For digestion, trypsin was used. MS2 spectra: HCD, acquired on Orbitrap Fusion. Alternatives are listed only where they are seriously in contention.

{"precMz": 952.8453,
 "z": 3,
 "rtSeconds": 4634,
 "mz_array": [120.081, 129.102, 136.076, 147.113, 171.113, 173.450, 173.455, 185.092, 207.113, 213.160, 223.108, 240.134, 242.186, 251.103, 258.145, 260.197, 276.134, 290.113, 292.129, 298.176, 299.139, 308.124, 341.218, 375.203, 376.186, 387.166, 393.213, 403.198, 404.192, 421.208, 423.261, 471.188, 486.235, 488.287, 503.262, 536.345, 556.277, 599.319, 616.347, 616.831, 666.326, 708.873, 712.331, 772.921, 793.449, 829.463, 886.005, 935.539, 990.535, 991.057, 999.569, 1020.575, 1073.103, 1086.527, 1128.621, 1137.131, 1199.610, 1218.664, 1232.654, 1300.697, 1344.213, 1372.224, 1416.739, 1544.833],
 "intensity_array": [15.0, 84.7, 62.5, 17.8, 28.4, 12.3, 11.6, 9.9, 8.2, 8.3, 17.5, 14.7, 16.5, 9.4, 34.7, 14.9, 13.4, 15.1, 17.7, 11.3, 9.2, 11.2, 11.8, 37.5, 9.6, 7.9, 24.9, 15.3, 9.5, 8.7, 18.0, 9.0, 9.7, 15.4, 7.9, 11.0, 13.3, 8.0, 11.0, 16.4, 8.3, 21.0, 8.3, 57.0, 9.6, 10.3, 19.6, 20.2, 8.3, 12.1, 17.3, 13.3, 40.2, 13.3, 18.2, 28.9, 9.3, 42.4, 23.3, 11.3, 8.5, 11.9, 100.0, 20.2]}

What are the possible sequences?
LGSYYQFQVLIKPSPDNIQELYLK - high, 99%

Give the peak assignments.
1416.739 is y12, 129.102 is y1-18, 136.076 is Y immonium, 772.921 is y13(2+), 1218.664 is y20(2+), 1073.103 is y18(2+), 375.203 is FQV internal, 258.145 is b3, 1137.131 is y19(2+), 171.113 is b2, 393.213 is a4, 1232.654 is y10, 708.873 is y12(2+), 1544.833 is y13, 935.539 is y16(2+), 886.005 is y15(2+), 1128.621 is y19-17(2+), 423.261 is y3, 147.113 is y1, 292.129 is YQ internal, 223.108 is SY-28 internal, 999.569 is y17(2+), 242.186 is y2-18, 616.831 is y10(2+), 488.287 is FQVL internal, 403.198 is b4-18, 290.113 is GSY-18 internal, 120.081 is F immonium, 260.197 is y2, 240.134 is b3-18, 276.134 is QF internal, 1020.575 is y8, 1086.527 is b9, 991.057 is y17-17(2+), 1372.224 is y23(2+), 341.218 is QVL internal, 308.124 is GSY internal, 536.345 is y4, 829.463 is y14(2+), 185.092 is PS internal, 793.449 is y6, 404.192 is QFQ internal, 251.103 is SY internal, 1199.610 is b10, 471.188 is GSYY internal, 421.208 is b4, 213.160 is VL internal, 712.331 is b6, 503.262 is QFQV internal

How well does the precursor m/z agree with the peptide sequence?
That is an error of +1.1 ppm, since the calculated m/z is 952.8443.

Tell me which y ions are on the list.
y1, y2, y3, y4, y6, y8, y10, y12, y13, y14, y15, y16, y17, y18, y19, y20 and y23.

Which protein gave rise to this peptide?
Glycine--tRNA ligase alpha subunit (glyQ, A0A2D3WGN6, Sulfurospirillum cavolei), residues 72 to 95 (shared; other genes: 1).

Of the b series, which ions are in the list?
b2, b3, b4, b6, b9 and b10.